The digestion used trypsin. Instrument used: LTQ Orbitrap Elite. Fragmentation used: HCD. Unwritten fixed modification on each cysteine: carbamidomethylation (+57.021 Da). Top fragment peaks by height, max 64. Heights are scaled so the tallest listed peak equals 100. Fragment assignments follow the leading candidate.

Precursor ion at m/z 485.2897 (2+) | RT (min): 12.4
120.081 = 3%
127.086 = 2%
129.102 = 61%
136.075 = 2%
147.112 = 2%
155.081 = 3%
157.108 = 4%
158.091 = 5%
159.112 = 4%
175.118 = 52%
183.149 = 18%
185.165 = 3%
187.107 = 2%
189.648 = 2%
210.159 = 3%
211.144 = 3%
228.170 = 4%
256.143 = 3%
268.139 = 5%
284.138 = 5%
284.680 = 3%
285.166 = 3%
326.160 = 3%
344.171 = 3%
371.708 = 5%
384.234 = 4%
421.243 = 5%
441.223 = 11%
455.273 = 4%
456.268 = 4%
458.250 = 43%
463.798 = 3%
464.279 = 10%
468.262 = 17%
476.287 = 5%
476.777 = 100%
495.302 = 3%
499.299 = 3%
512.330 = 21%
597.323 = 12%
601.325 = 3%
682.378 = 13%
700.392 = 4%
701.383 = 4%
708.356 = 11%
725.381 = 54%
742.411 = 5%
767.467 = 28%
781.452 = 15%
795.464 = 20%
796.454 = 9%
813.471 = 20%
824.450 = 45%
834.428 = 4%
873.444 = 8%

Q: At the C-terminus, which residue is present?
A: The residue is arginine (R).

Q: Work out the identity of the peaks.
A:
y1 +R 175.118
y3 +PW 458.250
y5 +QR 742.411
y5^2 371.708
y6^2 +V 421.243
b2 +KV 228.170
b4 +QR 512.330
b6 +PW 795.464
y1-18 157.108
y1-17 158.091
y2-17 344.171
y3-17 441.223
y4-17 597.323
y5-17 725.381
y6-17 824.450
b2-18 210.159
b2-17 211.144
b4-17 495.302
a6 767.467
precursor-18^2 476.287
precursor-17^2 476.777
internal-PW-28 256.143
internal-PW 284.138
internal-QR 285.166
internal-VQR 384.234

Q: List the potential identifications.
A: KVQRPWR
How sure: probable, 95%